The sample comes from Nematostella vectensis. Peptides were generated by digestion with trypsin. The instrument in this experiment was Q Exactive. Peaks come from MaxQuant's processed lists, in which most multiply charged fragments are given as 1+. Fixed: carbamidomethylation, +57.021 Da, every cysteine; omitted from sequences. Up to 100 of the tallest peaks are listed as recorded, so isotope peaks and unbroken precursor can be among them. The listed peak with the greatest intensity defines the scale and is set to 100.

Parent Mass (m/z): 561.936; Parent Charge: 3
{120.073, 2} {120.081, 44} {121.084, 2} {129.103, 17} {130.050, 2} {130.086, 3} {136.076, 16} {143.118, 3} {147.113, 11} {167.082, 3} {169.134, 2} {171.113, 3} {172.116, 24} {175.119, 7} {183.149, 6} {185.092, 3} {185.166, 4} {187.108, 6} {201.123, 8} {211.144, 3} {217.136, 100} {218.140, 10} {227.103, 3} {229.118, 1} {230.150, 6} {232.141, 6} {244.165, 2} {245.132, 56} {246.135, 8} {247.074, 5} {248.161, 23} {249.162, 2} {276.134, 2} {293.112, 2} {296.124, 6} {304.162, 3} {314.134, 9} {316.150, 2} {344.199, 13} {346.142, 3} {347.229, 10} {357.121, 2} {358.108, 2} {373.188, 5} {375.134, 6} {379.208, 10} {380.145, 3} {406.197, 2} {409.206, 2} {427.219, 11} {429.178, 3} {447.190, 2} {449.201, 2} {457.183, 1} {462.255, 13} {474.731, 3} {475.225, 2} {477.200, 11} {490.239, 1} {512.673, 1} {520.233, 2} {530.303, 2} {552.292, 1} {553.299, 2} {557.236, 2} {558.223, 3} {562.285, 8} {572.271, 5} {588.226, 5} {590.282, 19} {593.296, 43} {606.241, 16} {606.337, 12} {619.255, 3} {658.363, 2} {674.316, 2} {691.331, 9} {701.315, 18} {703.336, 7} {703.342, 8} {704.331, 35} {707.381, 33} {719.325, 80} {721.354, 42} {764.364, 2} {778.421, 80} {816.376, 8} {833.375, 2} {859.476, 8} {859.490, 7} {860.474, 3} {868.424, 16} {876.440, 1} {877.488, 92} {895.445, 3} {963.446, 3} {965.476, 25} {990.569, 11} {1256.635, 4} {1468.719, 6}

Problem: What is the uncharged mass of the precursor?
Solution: Using (m/z − 1.00728) × 3, the mass is 1682.786 Da.

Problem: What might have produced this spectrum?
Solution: {"LPSEYEPFQMDVTK": 0.99}

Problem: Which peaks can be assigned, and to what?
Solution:
- 120.081: Imm-F
- 121.084: Imm-F+i
- 129.103: y1-H2O
- 130.086: y1-NH3
- 136.076: Imm-Y
- 147.113: y1
- 167.082: int PS-H2O
- 183.149: a2
- 185.092: int PS
- 201.123: int VT
- 211.144: b2
- 227.103: int EP
- 230.150: y2-H2O
- 247.074: int MD
- 248.161: y2
- 249.162: y2+i
- 276.134: int FQ
- 293.112: int EY
- 296.124: int PSE-H2O
- 314.134: int PSE
- 316.150: int DVT
- 346.142: int MDV
- 347.229: y3
- 373.188: int PFQ
- 375.134: int QMD
- 380.145: int SEY
- 409.206: b4-H2O
- 427.219: b4
- 447.190: int MDVT
- 462.255: y4
- 474.731: y8-NH3^2
- 477.200: int PSEY
- 562.285: a5
- 572.271: b5-H2O
- 590.282: b5
- 593.296: y5
- 606.241: int PSEYE
- 619.255: int PFQMD
- 691.331: a6
- 701.315: b6-H2O
- 703.342: y6-H2O
- 704.331: y6-NH3
- 719.325: b6
- 721.354: y6
- 816.376: b7
- 868.424: y7
- 963.446: b8
- 965.476: y8